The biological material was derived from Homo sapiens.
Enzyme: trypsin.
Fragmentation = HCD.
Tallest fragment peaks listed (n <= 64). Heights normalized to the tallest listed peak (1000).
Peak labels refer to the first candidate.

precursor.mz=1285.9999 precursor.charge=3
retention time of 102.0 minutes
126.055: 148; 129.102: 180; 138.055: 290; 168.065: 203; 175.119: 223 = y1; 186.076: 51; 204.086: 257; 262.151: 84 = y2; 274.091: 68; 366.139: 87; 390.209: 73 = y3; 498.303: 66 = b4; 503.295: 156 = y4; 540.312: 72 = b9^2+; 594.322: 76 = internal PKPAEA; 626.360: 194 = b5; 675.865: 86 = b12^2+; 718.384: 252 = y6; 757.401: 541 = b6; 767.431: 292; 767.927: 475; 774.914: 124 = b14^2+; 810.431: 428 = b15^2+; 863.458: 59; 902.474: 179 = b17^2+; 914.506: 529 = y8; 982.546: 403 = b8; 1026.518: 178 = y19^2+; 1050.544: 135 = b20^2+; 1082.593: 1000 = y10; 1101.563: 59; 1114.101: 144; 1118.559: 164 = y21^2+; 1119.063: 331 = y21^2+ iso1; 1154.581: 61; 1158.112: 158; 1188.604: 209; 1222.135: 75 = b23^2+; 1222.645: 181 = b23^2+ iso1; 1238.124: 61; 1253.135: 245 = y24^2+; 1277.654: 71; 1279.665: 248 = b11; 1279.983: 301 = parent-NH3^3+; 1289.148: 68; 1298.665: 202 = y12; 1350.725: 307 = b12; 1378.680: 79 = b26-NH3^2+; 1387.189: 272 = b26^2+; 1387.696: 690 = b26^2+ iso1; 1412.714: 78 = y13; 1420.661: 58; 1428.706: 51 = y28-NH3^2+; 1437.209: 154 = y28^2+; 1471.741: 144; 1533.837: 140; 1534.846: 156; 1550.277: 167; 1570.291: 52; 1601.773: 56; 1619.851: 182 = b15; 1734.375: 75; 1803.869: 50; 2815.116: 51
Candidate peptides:
1. RVEIQMPKPAEAPTAPSPAQTLENSEPAPVSQLQSR as its M+1 isotope (90%)
Formula: C165H272N48O56S; Backbone bonds with an ion: 20 of 35; Protein: Septin-9 (SEPTIN9, Q9UHD8); Protein positions: 187-222; Protein's organism: Homo sapiens; Order not shown by the fragments: R1-I4, P7-K8, A10-E11, P13-T14, P16-S17, P18-Q20, T21-E23, S25-E26, P27-A28, P29-V30, S31-Q32